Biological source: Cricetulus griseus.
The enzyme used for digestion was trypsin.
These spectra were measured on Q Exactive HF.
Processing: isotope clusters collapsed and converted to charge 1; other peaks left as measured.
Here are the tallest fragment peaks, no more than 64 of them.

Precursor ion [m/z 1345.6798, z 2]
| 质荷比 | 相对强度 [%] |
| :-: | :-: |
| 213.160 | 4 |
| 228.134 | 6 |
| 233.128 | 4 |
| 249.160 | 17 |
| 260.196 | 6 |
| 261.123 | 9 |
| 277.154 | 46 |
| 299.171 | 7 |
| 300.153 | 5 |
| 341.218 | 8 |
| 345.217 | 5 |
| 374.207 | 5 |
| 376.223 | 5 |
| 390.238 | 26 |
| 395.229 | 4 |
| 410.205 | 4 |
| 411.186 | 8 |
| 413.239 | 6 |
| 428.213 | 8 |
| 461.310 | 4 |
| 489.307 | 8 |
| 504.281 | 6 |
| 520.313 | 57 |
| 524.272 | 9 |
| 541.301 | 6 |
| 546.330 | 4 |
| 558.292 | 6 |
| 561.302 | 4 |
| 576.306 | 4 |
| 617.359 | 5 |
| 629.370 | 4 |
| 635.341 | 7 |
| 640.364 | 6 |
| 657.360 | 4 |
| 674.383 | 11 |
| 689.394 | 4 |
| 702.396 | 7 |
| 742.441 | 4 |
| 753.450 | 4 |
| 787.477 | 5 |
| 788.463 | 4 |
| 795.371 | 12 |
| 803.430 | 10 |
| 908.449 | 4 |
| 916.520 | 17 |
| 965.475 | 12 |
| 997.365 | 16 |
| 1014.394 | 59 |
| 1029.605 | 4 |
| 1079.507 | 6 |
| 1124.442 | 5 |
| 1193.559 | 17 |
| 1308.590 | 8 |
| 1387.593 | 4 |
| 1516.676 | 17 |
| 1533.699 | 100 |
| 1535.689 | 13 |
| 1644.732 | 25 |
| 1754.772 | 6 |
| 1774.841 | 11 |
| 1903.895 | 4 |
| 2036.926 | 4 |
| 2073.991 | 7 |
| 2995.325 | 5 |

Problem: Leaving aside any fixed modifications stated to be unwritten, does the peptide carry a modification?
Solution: Yep: carbamidomethylation on C18.

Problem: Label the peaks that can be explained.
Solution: 260.196 is y2+, 520.313 is y4+, 635.341 is y5+, 795.371 is y6+, 908.449 is y7+, 965.475 is y8+, 1193.559 is y10+, 1308.590 is y11+, 1533.699 is y13+, 1774.841 is y15+, 1903.895 is y16+, 2073.991 is y18+, 277.154 is b2+, 390.238 is b3+, 489.307 is b4+, 617.359 is b5+, 674.383 is b6+, 787.477 is b7+, 916.520 is b8+, 1029.605 is b9+, 1516.676 is y13-NH3+, 1644.732 is y14-NH3+, 657.360 is b6-NH3+, 249.160 is a2+, 461.310 is a4+, 213.160 is IV internal, 228.134 is VQ internal, 233.128 is PY-CO internal, 261.123 is PY internal, 299.171 is QGL internal, 300.153 is GLE internal, 341.218 is IVQ internal, 374.207 is PYI internal, 376.223 is YIV internal, 413.239 is GLEL internal, 428.213 is QGLE internal, 504.281 is YIVQ internal

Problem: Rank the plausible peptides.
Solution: IYIVQGLELQPQDNNGLC(cam)DPYIK
Est. probability: 0.99